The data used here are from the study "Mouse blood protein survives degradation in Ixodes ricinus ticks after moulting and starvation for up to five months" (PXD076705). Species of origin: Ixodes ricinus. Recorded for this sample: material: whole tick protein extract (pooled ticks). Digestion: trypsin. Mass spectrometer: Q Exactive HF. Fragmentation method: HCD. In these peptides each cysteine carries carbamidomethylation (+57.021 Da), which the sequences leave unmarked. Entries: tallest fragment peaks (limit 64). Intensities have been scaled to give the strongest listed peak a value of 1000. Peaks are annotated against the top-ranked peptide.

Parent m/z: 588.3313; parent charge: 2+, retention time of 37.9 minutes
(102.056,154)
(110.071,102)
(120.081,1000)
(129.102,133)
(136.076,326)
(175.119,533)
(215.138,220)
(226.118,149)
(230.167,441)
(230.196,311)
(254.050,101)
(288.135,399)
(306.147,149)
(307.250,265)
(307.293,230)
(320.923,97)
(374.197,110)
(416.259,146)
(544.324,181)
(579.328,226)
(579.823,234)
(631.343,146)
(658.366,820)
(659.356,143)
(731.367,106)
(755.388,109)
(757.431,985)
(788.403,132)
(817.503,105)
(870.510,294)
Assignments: 175.119: y1; 416.259: y4; 544.324: y5; 658.366: y6; 757.431: y7; 870.510: y8; 306.147: b3; 288.135: b3-H2O; 579.328: p-H2O++; 579.823: p-NH3++; 120.081: Imm-F
Assignment: GTFLVNQAAVR
Assignment confidence: near certain, 99%
Also possible: nothing close
Chemical formula: C52H86N16O15
Precursor error: +1.9 ppm
Explained intensity: 59%
Bond coverage: 6 of 10
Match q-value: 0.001
Measured neutral mass: 1174.648 Da
Residues whose order the peaks leave open: G1-F3, A8-V10